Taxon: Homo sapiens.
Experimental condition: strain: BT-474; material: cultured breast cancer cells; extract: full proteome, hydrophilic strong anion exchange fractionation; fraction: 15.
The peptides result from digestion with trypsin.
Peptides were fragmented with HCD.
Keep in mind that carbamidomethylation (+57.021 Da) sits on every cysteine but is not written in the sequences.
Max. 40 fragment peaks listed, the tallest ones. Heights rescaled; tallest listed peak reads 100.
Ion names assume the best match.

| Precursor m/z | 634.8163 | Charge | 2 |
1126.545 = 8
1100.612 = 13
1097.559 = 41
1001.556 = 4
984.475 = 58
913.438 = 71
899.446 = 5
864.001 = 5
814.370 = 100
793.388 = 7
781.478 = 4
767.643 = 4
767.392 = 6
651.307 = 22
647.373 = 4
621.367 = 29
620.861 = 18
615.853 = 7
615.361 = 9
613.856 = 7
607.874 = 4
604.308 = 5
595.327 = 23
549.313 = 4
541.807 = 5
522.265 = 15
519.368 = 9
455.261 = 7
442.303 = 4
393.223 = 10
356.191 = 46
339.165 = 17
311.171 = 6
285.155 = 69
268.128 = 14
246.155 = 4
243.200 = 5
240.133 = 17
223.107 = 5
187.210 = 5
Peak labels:
* 246.155 = y2
* 393.223 = y3
* 522.265 = y4
* 651.307 = y5
* 814.370 = y6
* 913.438 = y7
* 984.475 = y8
* 1097.559 = y9
* 285.155 = b2
* 356.191 = b3
* 455.261 = b4
* 268.128 = b2-NH3
* 339.165 = b3-NH3
Peptide call: [+43.0058]-QLAVYEEFAR
Assignment confidence: 99%
Modified residues: carbamylation on the N-terminus; Chemical formula: C57H85N15O18; Calculated mass: 1267.6197 Da; Matched intensity: 68%; Source protein: CCR4-NOT transcription complex subunit 1 (CNOT1, A5YKK6); Position in protein: 1568-1577; Observed mass: 1267.618 Da